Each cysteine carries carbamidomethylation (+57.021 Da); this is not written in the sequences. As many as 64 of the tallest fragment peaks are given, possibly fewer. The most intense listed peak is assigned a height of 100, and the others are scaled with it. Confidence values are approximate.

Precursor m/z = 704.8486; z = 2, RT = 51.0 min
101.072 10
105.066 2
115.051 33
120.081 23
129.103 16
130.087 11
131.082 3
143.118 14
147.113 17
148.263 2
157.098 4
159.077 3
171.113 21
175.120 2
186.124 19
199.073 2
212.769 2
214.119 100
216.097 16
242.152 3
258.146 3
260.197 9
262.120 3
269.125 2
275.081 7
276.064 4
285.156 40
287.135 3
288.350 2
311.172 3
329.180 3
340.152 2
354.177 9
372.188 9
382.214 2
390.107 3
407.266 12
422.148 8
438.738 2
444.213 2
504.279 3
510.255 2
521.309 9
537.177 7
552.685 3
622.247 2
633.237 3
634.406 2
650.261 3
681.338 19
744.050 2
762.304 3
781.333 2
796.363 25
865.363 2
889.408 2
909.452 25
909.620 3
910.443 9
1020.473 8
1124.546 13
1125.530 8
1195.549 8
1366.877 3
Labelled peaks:
147.11 y1 +K
260.20 y2 +L
407.27 y3 +F
521.31 y4 +N
681.34 y5 +C
796.36 y6 +D
909.45 y7 +L
1124.55 y9 +SQ
115.05 b1 +(carb)-A
214.12 b2 +V
285.16 b3 +A
372.19 b4 +S
129.10 y1-18
130.09 y1-17
504.28 y4-17
510.26 y8-18^2+
354.18 b4-18
186.12 a2
131.08 internal-AS-28
143.12 internal-VA-28
159.08 internal-AS
171.11 internal-VA
216.10 internal-SQ
242.15 internal-QL
258.15 internal-VAS
262.12 internal-NF
269.13 internal-ASQ-18
275.08 internal-CN
276.06 internal-DC
287.14 internal-ASQ
311.17 internal-SQL-18
329.18 internal-SQL
390.11 internal-DCN
422.15 internal-CNF
537.18 internal-DCNF
101.07 Imm-Q
120.08 Imm-F
Putative peptide: (carb)-AVASQLDCNFLK (0.99)
Modified residues: carbamylation on the N-terminus
Chemical formula: C60H97N17O20S
Calculated monoisotopic mass: 1407.6817 Da
Mass error: +0.7 ppm
Share of listed intensity explained: 85%
Protein: 26S proteasome regulatory subunit 10B (PSMC6, P62333)
Location: 186-197
Order not fixed by the main ion series: none

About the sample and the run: Sample from Homo sapiens. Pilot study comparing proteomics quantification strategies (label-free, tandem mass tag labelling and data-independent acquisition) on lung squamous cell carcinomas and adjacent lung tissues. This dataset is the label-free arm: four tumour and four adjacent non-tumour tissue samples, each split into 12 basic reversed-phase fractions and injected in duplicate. Conditions of this sample: material: lung tissue; clinical group: lung squamous cell carcinoma tumor; method: label-free LC-MS/MS, Q Exactive, basic reversed-phase fractionation; fraction: bRPLC fraction 07. The proteins underwent trypsin digestion. For these spectra the fragmentation method was HCD.